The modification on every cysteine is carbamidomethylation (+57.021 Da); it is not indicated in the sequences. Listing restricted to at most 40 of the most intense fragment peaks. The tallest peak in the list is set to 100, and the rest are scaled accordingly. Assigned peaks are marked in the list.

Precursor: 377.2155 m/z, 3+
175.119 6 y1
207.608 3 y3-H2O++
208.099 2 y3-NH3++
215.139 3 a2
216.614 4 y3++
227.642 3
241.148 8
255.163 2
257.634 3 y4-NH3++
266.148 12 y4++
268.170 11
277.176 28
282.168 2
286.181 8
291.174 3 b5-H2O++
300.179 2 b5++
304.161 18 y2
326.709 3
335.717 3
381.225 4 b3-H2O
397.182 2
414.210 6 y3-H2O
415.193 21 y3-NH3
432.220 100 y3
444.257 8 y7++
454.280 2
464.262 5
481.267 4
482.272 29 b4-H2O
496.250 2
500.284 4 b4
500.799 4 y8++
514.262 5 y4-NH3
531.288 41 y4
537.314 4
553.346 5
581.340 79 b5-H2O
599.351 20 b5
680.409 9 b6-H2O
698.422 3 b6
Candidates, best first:
1. ELRTVVQER, very high, 99%
PTMs: none; Molecular formula: C47H84N16O16

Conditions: Sample details: run type: standard. Fragmentation was carried out by HCD. The sample consists of synthetic peptides.